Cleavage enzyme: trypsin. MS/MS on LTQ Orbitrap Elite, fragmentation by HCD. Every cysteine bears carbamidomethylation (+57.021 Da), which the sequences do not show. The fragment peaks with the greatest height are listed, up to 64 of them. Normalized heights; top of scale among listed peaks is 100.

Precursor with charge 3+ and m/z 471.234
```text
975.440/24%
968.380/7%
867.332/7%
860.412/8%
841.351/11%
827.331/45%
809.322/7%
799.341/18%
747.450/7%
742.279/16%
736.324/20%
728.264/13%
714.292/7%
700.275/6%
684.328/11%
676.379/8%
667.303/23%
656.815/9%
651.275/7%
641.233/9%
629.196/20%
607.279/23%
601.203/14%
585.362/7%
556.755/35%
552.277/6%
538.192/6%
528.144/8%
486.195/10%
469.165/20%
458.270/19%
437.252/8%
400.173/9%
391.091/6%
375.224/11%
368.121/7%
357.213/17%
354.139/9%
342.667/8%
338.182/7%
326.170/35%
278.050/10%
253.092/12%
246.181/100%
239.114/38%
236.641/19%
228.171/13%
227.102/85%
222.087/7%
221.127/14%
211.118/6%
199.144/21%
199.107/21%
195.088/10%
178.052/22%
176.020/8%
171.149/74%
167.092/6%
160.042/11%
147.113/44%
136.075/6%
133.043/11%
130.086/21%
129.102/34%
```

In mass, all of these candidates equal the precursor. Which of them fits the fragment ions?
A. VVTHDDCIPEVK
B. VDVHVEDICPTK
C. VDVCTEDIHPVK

Pick A, VVTHDDCIPEVK.

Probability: 99%
Ions assigned: y2 at 246.181 | internal PE at 227.102 | a2 at 171.149 | b7 at 827.331 | y1 at 147.113 | internal TH at 239.114 | internal PEV at 326.170 | y9++ at 556.755 | y1-H2O at 129.102 | y8 at 975.440 | b6 at 667.303 | y10++ at 607.279 | internal PE-CO at 199.107 | y1-NH3 at 130.086 | b2 at 199.144 | internal THDD at 469.165 | y4++ at 236.641 | a7 at 799.341 | y3-H2O at 357.213 | y2-H2O at 228.171 | internal HD at 253.092 | y3 at 375.224 | Imm-C(cam) at 133.043 | internal THD at 354.139 | y11++ at 656.815 | y7 at 860.412 | b4 at 437.252 | y5 at 585.362 | b7-H2O at 809.322 | internal HDD at 368.121 | internal VTH at 338.182 | internal DDC at 391.091 | internal TH-CO at 211.118 | b5 at 552.277